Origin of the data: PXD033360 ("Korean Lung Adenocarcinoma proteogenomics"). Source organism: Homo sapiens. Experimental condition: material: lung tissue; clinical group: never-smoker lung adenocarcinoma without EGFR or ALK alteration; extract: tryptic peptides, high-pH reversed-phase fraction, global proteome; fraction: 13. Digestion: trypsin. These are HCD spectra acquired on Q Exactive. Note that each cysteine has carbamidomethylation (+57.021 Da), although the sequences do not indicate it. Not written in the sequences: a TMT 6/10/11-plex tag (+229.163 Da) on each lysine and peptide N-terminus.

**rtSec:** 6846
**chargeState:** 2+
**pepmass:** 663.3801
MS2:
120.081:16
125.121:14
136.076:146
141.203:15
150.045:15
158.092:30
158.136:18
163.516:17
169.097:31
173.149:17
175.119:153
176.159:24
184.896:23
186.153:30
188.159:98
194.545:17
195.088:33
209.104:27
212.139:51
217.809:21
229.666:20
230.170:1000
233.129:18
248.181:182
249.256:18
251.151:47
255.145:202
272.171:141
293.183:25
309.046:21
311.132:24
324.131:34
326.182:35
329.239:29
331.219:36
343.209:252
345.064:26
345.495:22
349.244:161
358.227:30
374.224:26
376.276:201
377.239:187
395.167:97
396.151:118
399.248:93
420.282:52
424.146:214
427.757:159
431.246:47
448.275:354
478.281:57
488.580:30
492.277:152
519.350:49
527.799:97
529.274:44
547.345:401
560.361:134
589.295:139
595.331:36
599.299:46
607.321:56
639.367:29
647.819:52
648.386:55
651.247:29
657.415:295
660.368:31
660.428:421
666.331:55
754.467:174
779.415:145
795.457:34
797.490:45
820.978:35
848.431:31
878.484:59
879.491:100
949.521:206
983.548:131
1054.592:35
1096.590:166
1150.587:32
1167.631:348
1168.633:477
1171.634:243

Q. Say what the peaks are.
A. 120.08 = imm F, 158.09 = y1-NH3+, 169.10 = int(AP), 175.12 = y1+, 195.09 = int(HG), 230.17 = cleaved tag, 251.15 = int(LH), 255.15 = y2-NH3+, 272.17 = y2+, 324.13 = int(HGE), 326.18 = y3-NH3+, 343.21 = y3+, 349.24 = a1+, 377.24 = b1+, 395.17 = int(HGEA), 399.25 = b5++, 420.28 = a2+, 427.76 = b6++, 448.28 = b2+, 492.28 = b7++, 519.35 = a3+, 527.80 = b8++, 529.27 = y5+, 547.35 = b3+, 660.43 = b4+, 666.33 = y6+, 779.42 = y7+, 797.49 = b5+, 878.48 = y8+, 949.52 = y9+, 983.55 = b7+, 1054.59 = b8+

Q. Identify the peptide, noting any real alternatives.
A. FAVLHGEAPR, probability 0.99

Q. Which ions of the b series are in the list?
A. b1, b2, b3, b4, b5, b6, b7 and b8.

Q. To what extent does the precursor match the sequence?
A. Using the theoretical m/z of 663.3800, one obtains an error of +0.1 ppm.